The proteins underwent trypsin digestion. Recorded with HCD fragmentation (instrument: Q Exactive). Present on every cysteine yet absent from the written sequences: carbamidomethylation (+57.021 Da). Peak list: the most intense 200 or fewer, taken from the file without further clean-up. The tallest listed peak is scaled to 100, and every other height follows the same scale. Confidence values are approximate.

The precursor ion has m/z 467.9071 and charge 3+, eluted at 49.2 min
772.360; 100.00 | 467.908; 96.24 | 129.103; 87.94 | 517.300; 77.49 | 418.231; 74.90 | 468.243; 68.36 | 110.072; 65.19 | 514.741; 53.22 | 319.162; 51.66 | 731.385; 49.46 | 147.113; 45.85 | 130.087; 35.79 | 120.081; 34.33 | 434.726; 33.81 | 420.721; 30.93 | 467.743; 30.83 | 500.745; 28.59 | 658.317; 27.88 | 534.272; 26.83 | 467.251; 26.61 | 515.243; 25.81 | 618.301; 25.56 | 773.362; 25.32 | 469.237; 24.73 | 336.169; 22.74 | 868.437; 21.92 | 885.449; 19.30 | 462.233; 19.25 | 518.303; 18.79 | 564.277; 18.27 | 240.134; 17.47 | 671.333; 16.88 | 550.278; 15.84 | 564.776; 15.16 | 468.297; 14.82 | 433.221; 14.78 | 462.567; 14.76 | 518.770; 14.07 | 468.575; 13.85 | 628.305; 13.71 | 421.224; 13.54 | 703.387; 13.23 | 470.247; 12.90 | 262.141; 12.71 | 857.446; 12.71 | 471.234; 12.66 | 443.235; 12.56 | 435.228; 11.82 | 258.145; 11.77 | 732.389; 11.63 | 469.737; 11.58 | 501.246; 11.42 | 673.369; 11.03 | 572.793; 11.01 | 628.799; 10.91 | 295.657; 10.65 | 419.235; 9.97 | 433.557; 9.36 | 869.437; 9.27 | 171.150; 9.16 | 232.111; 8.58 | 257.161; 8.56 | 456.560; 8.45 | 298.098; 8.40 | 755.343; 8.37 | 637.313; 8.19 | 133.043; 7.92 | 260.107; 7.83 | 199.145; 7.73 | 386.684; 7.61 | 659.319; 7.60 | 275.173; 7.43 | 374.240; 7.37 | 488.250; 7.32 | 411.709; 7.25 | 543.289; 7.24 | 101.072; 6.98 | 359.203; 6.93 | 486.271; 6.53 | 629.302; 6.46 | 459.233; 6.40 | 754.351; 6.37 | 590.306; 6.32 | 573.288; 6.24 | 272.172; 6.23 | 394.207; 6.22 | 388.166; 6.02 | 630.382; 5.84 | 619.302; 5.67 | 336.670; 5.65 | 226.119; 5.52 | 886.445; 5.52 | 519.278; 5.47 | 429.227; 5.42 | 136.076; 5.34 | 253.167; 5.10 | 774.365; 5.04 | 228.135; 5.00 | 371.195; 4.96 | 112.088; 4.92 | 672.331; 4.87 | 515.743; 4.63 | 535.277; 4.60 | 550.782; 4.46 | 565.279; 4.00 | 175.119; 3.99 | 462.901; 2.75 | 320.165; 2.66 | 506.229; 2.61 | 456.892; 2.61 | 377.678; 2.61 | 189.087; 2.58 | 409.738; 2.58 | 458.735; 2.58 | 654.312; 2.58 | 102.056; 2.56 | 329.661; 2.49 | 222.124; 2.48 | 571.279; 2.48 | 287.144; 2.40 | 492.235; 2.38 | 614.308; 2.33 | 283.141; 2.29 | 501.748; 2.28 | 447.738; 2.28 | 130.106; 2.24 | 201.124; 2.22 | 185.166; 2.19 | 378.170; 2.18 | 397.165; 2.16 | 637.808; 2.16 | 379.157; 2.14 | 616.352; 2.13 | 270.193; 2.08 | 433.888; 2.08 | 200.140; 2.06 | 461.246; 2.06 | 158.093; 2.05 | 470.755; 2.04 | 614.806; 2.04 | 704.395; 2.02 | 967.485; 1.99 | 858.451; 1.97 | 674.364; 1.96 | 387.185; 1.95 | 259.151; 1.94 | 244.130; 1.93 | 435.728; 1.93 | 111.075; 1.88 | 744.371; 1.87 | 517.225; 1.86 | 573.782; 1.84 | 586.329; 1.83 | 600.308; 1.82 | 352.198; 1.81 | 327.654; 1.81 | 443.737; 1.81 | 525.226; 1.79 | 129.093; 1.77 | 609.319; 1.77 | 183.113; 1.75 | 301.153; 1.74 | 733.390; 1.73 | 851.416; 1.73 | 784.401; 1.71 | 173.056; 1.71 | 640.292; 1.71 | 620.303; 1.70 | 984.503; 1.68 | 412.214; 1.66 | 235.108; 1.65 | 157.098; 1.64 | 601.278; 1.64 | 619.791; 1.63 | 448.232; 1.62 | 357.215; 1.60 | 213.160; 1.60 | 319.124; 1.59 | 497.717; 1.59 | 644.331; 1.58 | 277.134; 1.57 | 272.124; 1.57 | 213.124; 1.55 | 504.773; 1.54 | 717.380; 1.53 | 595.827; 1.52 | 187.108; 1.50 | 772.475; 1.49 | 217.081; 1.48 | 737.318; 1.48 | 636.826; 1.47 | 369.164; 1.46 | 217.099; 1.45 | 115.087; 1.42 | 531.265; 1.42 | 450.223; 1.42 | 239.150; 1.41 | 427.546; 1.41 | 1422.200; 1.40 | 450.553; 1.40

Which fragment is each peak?
147.113 y(1), 275.173 y(2), 374.240 y(3), 534.272 y(4), 671.333 y(5), 336.169 y(5) 2+, 644.331 y(10) 2+, 471.234 b(4), 618.301 b(5), 731.385 b(6), 868.437 b(7), 434.726 b(7) 2+, 514.741 b(8) 2+, 564.277 b(9) 2+, 628.305 b(10) 2+, 129.103 y(1)-H2O, 130.087 y(1)-NH3, 257.161 y(2)-H2O, 258.145 y(2)-NH3, 357.215 y(3)-NH3, 327.654 y(5)-NH3 2+, 600.308 y(9)-NH3 2+, 601.278 b(5)-NH3, 851.416 b(7)-NH3, 506.229 b(8)-NH3 2+, 619.791 b(10)-NH3 2+, 158.093 a(2), 443.235 a(4), 590.306 a(5), 703.387 a(6), 462.233 precursor-NH3 3+, 467.908 precursor 3+, 388.166 CVQ internal, 397.165 HCV internal, 433.221 REF internal, 525.226 HCVQ internal, 101.072 immonium Q, 102.056 immonium E, 110.072 immonium H, 112.088 immonium R-NH3, 120.081 immonium F, 133.043 immonium C(cam), 111.075 immonium H isotope, 130.106 y(1)-H2O isotope, 259.151 y(2)-NH3 isotope, 336.670 y(5) 2+ isotope, 435.228 b(7) 2+ isotope, 435.728 b(7) 2+ 2nd isotope, 462.567 precursor-NH3 3+ isotope, 462.901 precursor-NH3 3+ 2nd isotope, 468.243 precursor 3+ isotope, 468.575 precursor 3+ 2nd isotope, 515.243 b(8) 2+ isotope, 515.743 b(8) 2+ 2nd isotope, 535.277 y(4) isotope, 564.776 b(9) 2+ isotope, 565.279 b(9) 2+ 2nd isotope, 619.302 b(5) isotope, 620.303 b(5) 2nd isotope, 672.331 y(5) isotope, 704.395 a(6) isotope, 732.389 b(6) isotope, 733.390 b(6) 2nd isotope, 869.437 b(7) isotope

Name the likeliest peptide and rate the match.
NAREFLHCVQK, probability 0.99
Likely also present: LRSEGDNIVVGDK/3 at m/z 467.92, with 262.141 y(2), 270.193 b(2), 319.162 y(3), 418.231 y(4), 486.271 b(4), 517.300 y(5), 543.289 b(5), 630.382 y(6), 658.317 b(6), 772.360 b(7), 885.449 b(8)